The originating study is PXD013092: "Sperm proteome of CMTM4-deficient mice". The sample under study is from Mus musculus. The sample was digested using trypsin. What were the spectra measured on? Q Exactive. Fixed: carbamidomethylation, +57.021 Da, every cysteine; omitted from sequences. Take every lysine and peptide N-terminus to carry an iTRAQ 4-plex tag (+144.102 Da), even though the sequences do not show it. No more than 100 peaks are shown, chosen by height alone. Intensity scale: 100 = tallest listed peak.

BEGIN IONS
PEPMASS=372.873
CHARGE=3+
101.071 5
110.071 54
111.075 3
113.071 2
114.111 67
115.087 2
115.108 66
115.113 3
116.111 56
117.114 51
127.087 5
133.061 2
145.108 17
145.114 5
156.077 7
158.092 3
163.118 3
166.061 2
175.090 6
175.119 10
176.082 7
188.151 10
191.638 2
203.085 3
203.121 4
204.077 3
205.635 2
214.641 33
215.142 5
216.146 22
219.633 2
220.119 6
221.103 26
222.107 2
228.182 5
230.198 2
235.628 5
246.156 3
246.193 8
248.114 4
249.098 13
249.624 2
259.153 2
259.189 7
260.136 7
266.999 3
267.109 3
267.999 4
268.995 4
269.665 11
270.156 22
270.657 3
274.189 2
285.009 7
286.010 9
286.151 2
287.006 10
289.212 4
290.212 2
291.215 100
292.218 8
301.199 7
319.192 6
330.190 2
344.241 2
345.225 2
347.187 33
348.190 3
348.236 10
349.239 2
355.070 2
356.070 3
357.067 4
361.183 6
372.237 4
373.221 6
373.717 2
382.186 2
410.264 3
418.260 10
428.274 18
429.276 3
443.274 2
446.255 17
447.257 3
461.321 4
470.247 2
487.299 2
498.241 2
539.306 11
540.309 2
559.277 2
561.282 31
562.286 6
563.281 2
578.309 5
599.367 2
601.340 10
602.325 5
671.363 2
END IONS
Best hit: AMVDQHK (99%)
Mods: only the fixed ones
Formula: C42[13C]6H81N13[15N]2O13S
Backbone bonds with an ion: 6 of 6
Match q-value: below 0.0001
Marked peaks:
mz,ion
291.22,y1
428.27,y2
214.64,y2(2+)
671.36,y4
216.15,b1
347.19,b2
446.26,b3
561.28,b4
274.19,y1-NH3
410.26,y2-H2O
539.31,y3-NH3
270.16,y3-NH3(2+)
188.15,a1
319.19,a2
418.26,a3
101.07,immonium Q
110.07,immonium H
145.11,cleaved tag
114.11,reporter ion
115.11,reporter ion
115.11,reporter ion
116.11,reporter ion
117.11,reporter ion
111.08,immonium H iso1
215.14,y2(2+) iso1
270.66,y3-NH3(2+) iso1
292.22,y1 iso1
348.19,b2 iso1
429.28,y2 iso1
447.26,b3 iso1
540.31,y3-NH3 iso1
562.29,b4 iso1